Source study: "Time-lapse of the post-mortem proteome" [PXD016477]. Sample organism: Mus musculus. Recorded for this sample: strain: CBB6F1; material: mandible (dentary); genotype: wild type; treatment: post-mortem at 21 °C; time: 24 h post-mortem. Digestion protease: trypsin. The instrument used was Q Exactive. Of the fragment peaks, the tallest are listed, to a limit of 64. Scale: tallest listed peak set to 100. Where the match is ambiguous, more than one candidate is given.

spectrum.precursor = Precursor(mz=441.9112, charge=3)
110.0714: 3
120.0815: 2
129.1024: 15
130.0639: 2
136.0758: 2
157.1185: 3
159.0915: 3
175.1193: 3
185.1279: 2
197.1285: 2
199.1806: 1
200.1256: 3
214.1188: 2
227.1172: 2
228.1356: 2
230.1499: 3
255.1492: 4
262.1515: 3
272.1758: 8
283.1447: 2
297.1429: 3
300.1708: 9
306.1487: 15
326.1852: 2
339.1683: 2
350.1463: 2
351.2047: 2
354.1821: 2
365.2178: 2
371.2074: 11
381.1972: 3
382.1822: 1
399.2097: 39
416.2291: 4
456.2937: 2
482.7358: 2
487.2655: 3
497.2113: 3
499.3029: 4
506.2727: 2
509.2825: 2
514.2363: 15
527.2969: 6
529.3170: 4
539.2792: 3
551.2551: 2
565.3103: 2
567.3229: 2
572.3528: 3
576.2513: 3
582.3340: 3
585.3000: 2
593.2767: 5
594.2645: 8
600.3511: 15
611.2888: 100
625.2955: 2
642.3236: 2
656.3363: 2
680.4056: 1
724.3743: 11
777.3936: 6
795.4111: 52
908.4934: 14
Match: TKWLAIPDHSR
ID confidence: secure, 99%
Modified residues: none; Molecular formula: C60H94N18O16; Calculated mass: 1322.7095 Da; Precursor mass error: +1.7 ppm; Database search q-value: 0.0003; Observed mass: 1322.712 Da; Specificity: one end was not made by the enzyme; Order taken from the database: T1-K2
What each peak is: 611.29: y5; 795.41: y7; 399.21: y3; 600.35: b5; 306.15: y5++; 514.24: y4; 908.49: y8; 724.37: y6; 371.21: int. WLA; 300.17: int. WL; 272.18: int. WL-CO; 594.26: y5-NH3; 777.39: y7-H2O; 593.28: y5-H2O; 416.23: b3; 529.32: b4; 499.30: int. KWLA; 230.15: b2; 262.15: y2; 582.33: b5-H2O; 175.12: y1; 572.35: a5; 381.20: y3-H2O; 539.28: y9-NH3++; 159.09: immonium W; 297.14: y5-H2O++; 110.07: immonium H; 497.21: y4-NH3; 350.15: int. PDH; 185.13: int. LA; 382.18: y3-NH3